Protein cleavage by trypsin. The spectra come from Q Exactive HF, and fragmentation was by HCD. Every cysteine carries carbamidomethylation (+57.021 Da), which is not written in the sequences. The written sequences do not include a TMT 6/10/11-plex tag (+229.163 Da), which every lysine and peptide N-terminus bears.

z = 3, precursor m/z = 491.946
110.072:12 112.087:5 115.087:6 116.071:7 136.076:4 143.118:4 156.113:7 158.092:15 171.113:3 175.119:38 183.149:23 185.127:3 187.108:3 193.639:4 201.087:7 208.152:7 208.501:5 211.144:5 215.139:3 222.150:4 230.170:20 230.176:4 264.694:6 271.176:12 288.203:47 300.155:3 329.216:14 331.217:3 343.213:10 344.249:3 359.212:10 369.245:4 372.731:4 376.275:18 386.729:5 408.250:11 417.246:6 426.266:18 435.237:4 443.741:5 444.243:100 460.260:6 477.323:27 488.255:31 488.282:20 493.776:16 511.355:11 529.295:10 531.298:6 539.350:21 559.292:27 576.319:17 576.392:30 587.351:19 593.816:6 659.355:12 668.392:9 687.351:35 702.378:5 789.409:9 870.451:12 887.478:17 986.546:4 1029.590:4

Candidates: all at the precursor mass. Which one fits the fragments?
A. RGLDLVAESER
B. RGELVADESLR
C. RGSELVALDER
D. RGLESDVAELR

RGLESDVAELR (D). Looking at matched b and y ions, we get 3 for A, 7 for B, 6 for C and 17 for D.

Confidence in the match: firm
Interpreted peaks:
ion	m/z
b6^2+	444.243
y2	288.203
y1	175.119
b3-NH3	539.350
y4	488.282
cleaved tag	230.170
y5	587.351
b2-NH3	426.266
b6	887.478
b7^2+	493.776
y1-NH3	158.092
b6-NH3	870.451
y2-NH3	271.176
b8^2+	529.295
b4^2+	343.213
b4-NH3	668.392
y7	789.409
AE internal	201.087
y3	417.246
b9^2+	593.816
y6	702.378
b5^2+	386.729
immonium R-NH3	112.087
b1^2+	193.639
b2^2+	222.150
b6-H2O^2+	435.237
GL-CO internal	143.118
b7	986.546
GLE internal	300.155
GL internal	171.113